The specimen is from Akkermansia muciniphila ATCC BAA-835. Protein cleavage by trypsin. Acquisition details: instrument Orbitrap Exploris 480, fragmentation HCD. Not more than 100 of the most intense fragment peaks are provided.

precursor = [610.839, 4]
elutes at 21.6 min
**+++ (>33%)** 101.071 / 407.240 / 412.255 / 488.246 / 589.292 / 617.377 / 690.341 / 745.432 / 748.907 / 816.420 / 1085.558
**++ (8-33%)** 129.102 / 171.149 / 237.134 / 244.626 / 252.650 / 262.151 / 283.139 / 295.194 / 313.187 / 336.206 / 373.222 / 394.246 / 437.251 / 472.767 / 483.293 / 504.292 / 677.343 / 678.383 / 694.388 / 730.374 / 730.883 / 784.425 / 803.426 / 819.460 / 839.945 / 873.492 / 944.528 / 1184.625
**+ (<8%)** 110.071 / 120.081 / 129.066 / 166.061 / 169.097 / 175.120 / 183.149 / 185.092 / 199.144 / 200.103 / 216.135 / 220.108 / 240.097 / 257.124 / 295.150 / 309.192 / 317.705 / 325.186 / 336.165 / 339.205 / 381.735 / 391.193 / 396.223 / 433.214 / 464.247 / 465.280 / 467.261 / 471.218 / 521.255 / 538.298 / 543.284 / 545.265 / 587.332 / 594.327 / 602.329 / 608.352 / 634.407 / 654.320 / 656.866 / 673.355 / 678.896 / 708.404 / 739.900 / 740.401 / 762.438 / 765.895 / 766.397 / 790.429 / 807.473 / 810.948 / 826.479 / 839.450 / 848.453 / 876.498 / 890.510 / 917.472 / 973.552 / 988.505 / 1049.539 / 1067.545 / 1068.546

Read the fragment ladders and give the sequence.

The precursor has m/z 610.839 and charge 4+, which gives a neutral mass of 2439.327 Da.

y series (read from the C-terminus; start 19.018, water plus a proton):
y1 175.120: +156.102 = R
y2 262.151: +87.031 = S
y3 391.193: +129.042 = E
y4 488.246: +97.053 = P
y5 589.292: +101.046 = T
y6 690.341: +101.049 = T
y7 803.426: +113.085 = L/I
y8 917.472: +114.046 = N
y9 988.505: +71.033 = A
y10 1085.558: +97.053 = P
y11 1184.625: +99.067 = V
Last y -> MH+ (whole peptide): 1255.71 = an unread stretch

b ladder, starting at 1.007 for a proton, read from the N-terminus:
b2 237.134: +236.127 = a gap consistent with H + V
b3 336.206: +99.072 = V
b4 407.240: +71.034 = A
b5 504.292: +97.052 = P
b6 617.377: +113.085 = L/I
b7 745.432: +128.055 = Q
b8 873.492: +128.060 = Q
b9 944.528: +71.036 = A

From b 944.528, y 1184.625 and the neutral mass: 312.19 = possibly R + R

Reading, N- to C-terminus: <gap 236.127>VAPLQQA<gap 312.19>VPANLTTPESR (unresolved stretches are given as masses). Any L could be I.

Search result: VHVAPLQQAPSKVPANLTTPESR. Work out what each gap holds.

236.127 Da is VH, whose residues add up to 236.127.
312.19 Da is PSK, whose residues add up to 312.180.
Calculated mass 2439.323 Da; observed 2439.327 Da.

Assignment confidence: 99%
Peak annotations:
175.12 → y1 +R
262.15 → y2 +S
391.19 → y3 +E
488.25 → y4 +P
244.63 → y4^2
589.29 → y5 +T
295.15 → y5^2
690.34 → y6 +T
803.43 → y7 +L
917.47 → y8 +N
988.51 → y9 +A
1085.56 → y10 +P
543.28 → y10^2
1184.63 → y11 +V
656.87 → y12^2 +K
467.26 → y13^3 +S
748.91 → y14^2 +P
784.43 → y15^2 +A
848.45 → y16^2 +Q
237.13 → b2 +VH
336.21 → b3 +V
407.24 → b4 +A
504.29 → b5 +P
252.65 → b5^2
617.38 → b6 +L
309.19 → b6^2
745.43 → b7 +Q
373.22 → b7^2
873.49 → b8 +Q
437.25 → b8^2
944.53 → b9 +A
472.77 → b9^2
762.44 → b15^2
819.46 → b16^2 +N
471.22 → y4-17
1067.55 → y10-18
739.90 → y14-18^2
839.45 → y16-18^2
839.95 → y16-17^2
810.95 → b16-17^2
169.10 → internal AP
185.09 → internal PS
200.10 → internal QA
216.14 → internal SK
257.12 → internal QQ
283.14 → internal PAN
313.19 → internal PSK
339.21 → internal PLQ
396.22 → internal PANL
412.26 → internal PSKV
538.30 → internal PLQQA
101.07 → imm. Q
110.07 → imm. H
740.40 → y14-18^2 M+1
1068.55 → y10-18 M+1